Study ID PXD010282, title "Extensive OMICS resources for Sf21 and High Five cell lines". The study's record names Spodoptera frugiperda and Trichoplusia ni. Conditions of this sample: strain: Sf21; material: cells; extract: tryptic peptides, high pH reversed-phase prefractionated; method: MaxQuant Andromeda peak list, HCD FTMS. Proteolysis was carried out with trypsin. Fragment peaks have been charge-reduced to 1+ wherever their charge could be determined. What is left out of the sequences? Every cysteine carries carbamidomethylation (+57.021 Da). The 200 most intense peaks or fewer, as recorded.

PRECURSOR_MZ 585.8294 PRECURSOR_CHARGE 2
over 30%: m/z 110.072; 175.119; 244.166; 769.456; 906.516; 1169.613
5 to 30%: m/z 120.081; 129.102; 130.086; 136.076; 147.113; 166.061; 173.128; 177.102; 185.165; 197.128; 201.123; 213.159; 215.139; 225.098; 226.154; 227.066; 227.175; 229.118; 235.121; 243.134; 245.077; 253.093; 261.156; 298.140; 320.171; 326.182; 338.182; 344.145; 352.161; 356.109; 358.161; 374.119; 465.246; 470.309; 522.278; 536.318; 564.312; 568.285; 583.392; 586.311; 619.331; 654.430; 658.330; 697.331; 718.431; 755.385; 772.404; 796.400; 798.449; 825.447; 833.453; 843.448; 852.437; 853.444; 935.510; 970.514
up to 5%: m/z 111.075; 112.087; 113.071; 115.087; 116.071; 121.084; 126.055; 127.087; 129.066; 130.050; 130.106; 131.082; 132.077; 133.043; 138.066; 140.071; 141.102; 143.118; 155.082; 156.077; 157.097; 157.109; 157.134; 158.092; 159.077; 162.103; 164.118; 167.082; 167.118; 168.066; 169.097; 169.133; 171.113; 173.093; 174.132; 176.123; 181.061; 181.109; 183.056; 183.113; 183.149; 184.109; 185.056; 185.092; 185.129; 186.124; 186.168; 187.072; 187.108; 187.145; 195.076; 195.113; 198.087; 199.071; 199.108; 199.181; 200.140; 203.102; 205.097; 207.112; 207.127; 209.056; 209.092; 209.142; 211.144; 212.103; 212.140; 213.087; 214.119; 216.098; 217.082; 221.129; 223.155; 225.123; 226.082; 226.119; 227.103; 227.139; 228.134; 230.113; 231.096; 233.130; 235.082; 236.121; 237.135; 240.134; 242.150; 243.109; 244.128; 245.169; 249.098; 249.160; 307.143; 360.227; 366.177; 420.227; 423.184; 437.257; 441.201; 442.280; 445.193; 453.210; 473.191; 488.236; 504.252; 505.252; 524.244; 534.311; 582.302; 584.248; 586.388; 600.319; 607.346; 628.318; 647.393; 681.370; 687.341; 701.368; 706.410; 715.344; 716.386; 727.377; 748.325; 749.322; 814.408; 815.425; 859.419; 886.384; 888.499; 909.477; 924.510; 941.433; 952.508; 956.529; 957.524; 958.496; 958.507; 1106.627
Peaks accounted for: 147.113 is y1 +K, 244.166 is y2 +P, 607.346 is y5 +YSI, 706.410 is y6 +V, 958.496 is y8 +DH, 213.159 is b2 +VL, 465.246 is b4 +DH, 564.312 is b5 +V, 727.377 is b6 +Y, 814.408 is b7 +S, 129.102 is y1-H2O, 130.086 is y1-NH3, 226.154 is y2-H2O, 227.139 is y2-NH3, 796.400 is b7-H2O, 909.477 is b8-H2O, 185.165 is a2, 536.318 is a5, 352.161 is int. DHV, 366.177 is int. LDH, 110.072 is immonium H, 136.076 is immonium Y, 111.075 is immonium H+i, 130.106 is y1-H2O+i, 186.168 is a2+i, 245.169 is y2+i
Possible identities: {"VLDHVYSIPK": "almost certain, 99%"}
Mods: none; Theoretical neutral mass: 1169.6445 Da; Precursor mass error: -0.2 ppm; Bonds covered: 7 of 9; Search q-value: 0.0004